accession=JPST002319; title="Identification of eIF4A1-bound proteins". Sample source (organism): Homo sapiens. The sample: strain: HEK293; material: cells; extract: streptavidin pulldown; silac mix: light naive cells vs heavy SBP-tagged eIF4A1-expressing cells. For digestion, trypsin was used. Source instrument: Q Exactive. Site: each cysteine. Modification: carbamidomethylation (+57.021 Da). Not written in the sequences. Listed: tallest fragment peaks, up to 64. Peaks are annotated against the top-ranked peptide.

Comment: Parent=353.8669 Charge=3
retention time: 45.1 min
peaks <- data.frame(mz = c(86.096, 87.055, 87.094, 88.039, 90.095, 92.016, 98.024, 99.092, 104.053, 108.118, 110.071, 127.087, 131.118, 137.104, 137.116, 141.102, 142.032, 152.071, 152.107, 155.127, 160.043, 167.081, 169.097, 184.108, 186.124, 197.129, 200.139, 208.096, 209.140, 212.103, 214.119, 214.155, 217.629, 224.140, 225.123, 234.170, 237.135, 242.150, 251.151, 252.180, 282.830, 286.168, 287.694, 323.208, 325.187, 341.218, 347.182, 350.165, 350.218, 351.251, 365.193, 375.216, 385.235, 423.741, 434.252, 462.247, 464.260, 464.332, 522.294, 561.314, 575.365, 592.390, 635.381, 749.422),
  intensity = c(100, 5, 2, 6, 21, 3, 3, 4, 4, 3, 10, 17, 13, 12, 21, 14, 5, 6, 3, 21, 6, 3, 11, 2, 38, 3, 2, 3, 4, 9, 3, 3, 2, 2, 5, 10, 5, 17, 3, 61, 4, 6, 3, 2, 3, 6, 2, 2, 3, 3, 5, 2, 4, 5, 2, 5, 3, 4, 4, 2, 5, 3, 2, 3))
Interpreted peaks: immonium L/I 86.096 | a_1 87.055 | immonium M 104.053 | immonium H 110.071 | y_1-H2O 137.116 | y_1 155.127 | a_2 186.124 | b_2 214.119 | y_7 3+ 282.830 | y_2 286.168 | int. PNL 325.187 | int. LHV 350.218 | int. NLH 365.193 | y_6 2+ 375.216 | y_3 385.235 | y_7 2+ 423.741 | int. PNLH 462.247 | int. NLHV 464.260 | y_4 522.294 | int. PNLHV 561.314 | y_5 635.381 | y_6 749.422
Interpretation: NVPNLHVMK(+8.01) [0.95]
PTMs: a heavy SILAC label on K9
Error: +0.2 ppm
Explained intensity: 46%